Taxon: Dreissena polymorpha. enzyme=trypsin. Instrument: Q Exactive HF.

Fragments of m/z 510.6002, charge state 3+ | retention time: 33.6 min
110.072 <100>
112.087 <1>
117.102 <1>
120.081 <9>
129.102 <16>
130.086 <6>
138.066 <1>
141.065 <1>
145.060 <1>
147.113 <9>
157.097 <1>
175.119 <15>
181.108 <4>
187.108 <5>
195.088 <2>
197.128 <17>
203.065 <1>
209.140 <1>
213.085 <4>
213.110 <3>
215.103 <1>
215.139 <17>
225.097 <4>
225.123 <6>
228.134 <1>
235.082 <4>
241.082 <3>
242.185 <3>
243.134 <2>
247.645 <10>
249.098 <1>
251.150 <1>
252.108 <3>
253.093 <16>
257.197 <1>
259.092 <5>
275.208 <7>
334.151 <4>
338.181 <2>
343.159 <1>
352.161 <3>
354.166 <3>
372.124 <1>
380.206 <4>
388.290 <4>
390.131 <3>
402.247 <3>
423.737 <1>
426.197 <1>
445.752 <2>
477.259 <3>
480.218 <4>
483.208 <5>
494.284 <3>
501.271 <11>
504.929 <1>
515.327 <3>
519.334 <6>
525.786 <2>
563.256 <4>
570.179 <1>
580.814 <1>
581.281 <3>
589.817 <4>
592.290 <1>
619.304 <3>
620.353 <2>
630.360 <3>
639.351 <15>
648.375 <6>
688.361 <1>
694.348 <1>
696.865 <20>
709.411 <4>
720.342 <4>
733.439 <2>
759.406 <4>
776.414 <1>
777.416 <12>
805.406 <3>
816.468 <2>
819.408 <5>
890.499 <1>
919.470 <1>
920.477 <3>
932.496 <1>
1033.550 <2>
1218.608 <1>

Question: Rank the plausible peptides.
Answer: HDVQTIVQDYRR
Certainty: confident

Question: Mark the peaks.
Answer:
mz,ion
110.072,imm(H)
696.865,y11++
215.139,int. TI
197.128,int. TI-H2O
253.093,b2
639.351,y10++
175.119,y1
247.645,y3++
187.108,int. DV-CO
819.408,y6-NH3
334.151,b3-H2O
720.342,y5-NH3
563.256,b5-H2O
589.817,y9++
235.082,b2-H2O
225.097,a2
480.218,b4
494.284,y3
352.161,b3
477.259,y3-NH3
525.786,y8++
1033.550,y8-NH3
228.134,int. VQ
215.103,int. DV
343.159,int. DVQ
932.496,y7-NH3
112.087,imm(R-NH3)
694.348,b6
580.814,y9-H2O++

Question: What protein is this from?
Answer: C1q domain-containing protein (DPMN_143321, A0A9D4GDG1), residues 85 to 96.

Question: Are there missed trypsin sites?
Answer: Missed after R11; count 1.